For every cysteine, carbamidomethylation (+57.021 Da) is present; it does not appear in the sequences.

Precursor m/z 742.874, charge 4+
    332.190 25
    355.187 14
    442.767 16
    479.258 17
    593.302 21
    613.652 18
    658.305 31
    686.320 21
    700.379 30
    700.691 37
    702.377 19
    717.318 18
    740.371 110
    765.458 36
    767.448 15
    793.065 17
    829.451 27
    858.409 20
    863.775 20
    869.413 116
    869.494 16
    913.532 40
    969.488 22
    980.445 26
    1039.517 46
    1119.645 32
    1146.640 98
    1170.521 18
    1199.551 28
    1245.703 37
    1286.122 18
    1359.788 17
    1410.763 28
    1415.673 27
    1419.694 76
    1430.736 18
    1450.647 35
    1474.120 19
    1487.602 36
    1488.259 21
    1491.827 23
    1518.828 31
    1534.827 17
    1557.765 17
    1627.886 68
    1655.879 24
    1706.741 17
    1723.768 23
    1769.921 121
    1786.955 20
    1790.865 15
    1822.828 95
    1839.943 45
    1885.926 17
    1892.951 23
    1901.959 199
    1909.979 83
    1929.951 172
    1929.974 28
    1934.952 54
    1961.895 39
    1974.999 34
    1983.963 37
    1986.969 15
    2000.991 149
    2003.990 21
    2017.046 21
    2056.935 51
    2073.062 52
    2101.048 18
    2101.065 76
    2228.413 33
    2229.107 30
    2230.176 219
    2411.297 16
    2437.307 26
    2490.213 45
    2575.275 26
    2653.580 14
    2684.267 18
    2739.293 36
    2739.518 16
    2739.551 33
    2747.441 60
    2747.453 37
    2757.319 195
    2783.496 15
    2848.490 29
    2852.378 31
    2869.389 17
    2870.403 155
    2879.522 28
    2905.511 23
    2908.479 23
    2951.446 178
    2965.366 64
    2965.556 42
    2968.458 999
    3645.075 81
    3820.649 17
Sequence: VLADRPLFPHVLCHNCAVEFNFGQK - almost certain
Elemental formula: C134H202N38O35S2
Calculated monoisotopic mass: 2967.4636 Da
Bonds covered: 16 of 24
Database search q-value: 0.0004
Organism: Mus musculus
Measured neutral mass: 2967.467 Da
Order not fixed by the main ion series: L2-L7, L12-C13, G23-K25
Ions assigned:
2968.458: p+
1901.959: a16+
1929.951: b16+
2000.991: b17+
1769.921: b15+
869.413: y7+
740.371: y6+
1146.640: b10+
1822.828: y15+
1627.886: a14+
2056.935: y17+
1039.517: y9+
2490.213: b21+
700.691: b18+++
1245.703: b11+
1983.963: b17-NH3+
765.458: b7+
2739.293: y23-NH3+
1450.647: y12+
2852.378: y24-NH3+
1518.828: b13+
2229.107: b19+
1199.551: y10+
980.445: y16++
332.190: y3+
1655.879: b14+
1723.768: y14+
593.302: y5+
686.320: y17+++
717.318: y12-NH3++
2869.389: y24+
1706.741: y14-NH3+
479.258: y4+

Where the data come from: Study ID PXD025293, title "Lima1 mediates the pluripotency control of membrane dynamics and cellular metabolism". Sample source (organism): Mus musculus. The sample: treatment: proximity-dependent biotinylation of Lima1 interactors; extract: anti-biotin antibody enrichment of biotinylated peptides. Digestion: trypsin. Tandem mass spectra were obtained on timsTOF Pro. Note that fragments of known charge are reported as if singly charged.